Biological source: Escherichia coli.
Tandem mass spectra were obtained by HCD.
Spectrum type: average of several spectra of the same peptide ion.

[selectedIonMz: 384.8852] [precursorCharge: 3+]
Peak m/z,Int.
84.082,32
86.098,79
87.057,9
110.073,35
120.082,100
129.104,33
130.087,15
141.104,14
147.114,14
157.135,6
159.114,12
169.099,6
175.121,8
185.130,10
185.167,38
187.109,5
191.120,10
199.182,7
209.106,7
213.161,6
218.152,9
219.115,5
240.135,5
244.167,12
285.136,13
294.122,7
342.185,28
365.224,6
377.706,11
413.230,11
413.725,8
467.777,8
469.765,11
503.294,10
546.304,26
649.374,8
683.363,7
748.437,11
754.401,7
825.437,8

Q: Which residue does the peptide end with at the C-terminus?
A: It is lysine (K).

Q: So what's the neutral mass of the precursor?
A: The m/z less the proton mass (1.00728), all multiplied by 3, is 1151.634 Da.

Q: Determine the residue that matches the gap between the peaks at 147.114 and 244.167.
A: Observed 97.053, residue mass 97.053, matched to proline (P).

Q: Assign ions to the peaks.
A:
147.114 y1 +K
244.167 y2 +P
649.374 y5 +KNY
748.437 y6 +V
467.777 y8²⁺ +SV
503.294 y9²⁺ +A
219.115 b2 +FA
129.104 y1-H2O
130.087 y1-NH3
191.120 a2
84.082 immonium K-NH3
87.057 immonium N
120.082 immonium F

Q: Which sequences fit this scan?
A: {"FASVVKNYPK": "secure"}

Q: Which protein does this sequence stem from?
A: Cell division coordinator CpoB (cpoB, P45955), residues 203 to 212.

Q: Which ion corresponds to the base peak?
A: The peak at m/z 120.082 is the ion immonium F, which here means the immonium ion of phenylalanine.

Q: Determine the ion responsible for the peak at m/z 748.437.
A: What appears at m/z 748.437 is y6, namely the last 6 residues (VKNYPK), charge 1+.

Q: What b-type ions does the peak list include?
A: b2.